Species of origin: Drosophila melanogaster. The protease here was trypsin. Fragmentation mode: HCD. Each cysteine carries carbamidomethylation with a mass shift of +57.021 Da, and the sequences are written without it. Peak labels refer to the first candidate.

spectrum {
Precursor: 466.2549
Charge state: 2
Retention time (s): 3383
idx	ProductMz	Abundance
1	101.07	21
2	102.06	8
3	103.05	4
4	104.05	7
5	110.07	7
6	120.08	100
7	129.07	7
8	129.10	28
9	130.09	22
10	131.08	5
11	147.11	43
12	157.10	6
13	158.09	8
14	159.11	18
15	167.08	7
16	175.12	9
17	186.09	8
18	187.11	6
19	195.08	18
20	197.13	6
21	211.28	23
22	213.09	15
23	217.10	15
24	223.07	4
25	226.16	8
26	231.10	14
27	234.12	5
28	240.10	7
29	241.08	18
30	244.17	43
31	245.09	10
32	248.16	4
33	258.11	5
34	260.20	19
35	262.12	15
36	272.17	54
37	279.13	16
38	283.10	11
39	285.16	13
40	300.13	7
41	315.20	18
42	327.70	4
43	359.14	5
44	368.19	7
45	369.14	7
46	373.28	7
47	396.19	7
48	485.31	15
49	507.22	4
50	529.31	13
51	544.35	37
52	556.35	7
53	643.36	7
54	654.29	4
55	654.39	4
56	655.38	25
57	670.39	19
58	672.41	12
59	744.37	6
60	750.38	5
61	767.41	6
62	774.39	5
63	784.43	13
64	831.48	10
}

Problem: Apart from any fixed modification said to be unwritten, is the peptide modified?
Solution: No modification to report.

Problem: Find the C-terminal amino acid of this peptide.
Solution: K, that is, lysine.

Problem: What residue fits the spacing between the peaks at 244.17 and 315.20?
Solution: The gap is 71.03, which matches alanine (A), residue mass 71.04.

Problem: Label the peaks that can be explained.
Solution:
y1 +K	147.11
y2 +P	244.17
y3 +A	315.20
y5 +GI	485.31
y6 +A	556.35
y7 +N	670.39
y8 +N	784.43
b2 +FN	262.12
y1-H2O	129.10
y1-NH3	130.09
y2-H2O	226.16
y8-NH3	767.41
b2-NH3	245.09
b3-NH3	359.14
a2	234.12
int(NNA)	300.13
F immonium	120.08

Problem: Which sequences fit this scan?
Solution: FNNAGIAPK
Confidence: near certain